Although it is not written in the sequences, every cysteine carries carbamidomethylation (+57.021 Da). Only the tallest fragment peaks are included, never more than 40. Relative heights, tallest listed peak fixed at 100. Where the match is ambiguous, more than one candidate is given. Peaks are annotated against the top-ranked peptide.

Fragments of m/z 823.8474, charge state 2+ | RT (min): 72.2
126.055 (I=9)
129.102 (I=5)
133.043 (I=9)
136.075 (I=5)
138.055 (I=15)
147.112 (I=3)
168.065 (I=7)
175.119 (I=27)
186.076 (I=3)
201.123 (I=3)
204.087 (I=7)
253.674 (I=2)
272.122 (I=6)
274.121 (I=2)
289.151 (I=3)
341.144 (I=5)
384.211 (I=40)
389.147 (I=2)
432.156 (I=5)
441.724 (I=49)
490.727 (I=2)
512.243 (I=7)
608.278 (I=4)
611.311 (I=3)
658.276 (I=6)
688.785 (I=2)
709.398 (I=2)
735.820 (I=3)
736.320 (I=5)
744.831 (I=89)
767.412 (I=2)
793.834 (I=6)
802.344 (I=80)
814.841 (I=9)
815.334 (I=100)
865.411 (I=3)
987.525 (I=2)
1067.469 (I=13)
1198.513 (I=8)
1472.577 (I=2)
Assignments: [(175.119, "y1 +R"), (512.243, "y4 +SSY"), (611.311, "y5 +V"), (767.412, "y6 +R"), (384.211, "y6(2+)"), (441.724, "y7(2+) +D"), (608.278, "y10(2+) +MSD"), (744.831, "y12(2+) +LC"), (272.122, "b2 +[Carbamyl]-DL"), (432.156, "b3 +C"), (1472.577, "b12"), (865.411, "y7-NH3"), (490.727, "y8-NH3(2+)"), (1067.469, "y9-NH3"), (1198.513, "y10-NH3"), (735.820, "y12-H2O(2+)"), (736.320, "y12-NH3(2+)"), (814.841, "precursor-H2O(2+)"), (815.334, "precursor-NH3(2+)"), (274.121, "internal LC"), (133.043, "Imm-C(cam)"), (136.075, "Imm-Y")]
First choice: [Carbamyl]-DLCMSDDRVSSYR (highly likely)
Share of listed intensity explained: 71%
Source protein: Uncharacterized protein (NEMVEDRAFT_v1g208016, A7S7J3)
Protein positions: 607-619
Organism: Nematostella vectensis
Precursor neutral mass: 1645.680 Da

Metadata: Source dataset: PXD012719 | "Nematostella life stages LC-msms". The material is from Nematostella vectensis. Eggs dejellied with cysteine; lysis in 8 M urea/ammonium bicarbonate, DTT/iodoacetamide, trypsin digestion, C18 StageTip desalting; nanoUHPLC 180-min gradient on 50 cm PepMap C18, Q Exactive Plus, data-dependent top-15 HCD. Cleaved with trypsin. Fragmentation: HCD.